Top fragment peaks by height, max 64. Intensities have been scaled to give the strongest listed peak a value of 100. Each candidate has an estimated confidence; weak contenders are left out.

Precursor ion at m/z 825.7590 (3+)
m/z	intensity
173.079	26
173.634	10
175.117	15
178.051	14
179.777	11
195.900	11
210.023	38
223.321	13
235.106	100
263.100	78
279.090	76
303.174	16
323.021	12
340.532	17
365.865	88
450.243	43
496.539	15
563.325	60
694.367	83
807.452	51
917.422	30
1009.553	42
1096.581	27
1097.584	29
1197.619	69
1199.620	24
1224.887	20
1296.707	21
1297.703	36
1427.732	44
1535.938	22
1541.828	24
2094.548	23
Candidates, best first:
* DFIGSSTNLIMVTSTTLMLFAGR	0.99
Modifications: none
Molecular formula: C109H179N27O34S2
Explained intensity: 60%
Bond coverage: 12 of 22
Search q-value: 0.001
Measured neutral mass: 2474.255 Da
Order not fixed by the main ion series: D1-F2, I3-I10, A21-G22
Peak annotations:
235.106  a2
694.367  y6
263.100  b2
1197.619  y11
563.325  y5
807.452  y7
1427.732  y13
450.243  y4
1009.553  y9
917.422  b9-18
1097.584  y10 iso1
1096.581  y10
1296.707  y12
303.174  y3
175.117  y1

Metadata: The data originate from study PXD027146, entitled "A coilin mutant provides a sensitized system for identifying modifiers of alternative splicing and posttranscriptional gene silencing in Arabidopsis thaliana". The sample was sourced from Arabidopsis thaliana. Sample conditions: strain: Col-0; material: seedlings; time: 2 weeks old. Proteolysis was carried out with trypsin. MS2 spectra: HCD, acquired on Q Exactive.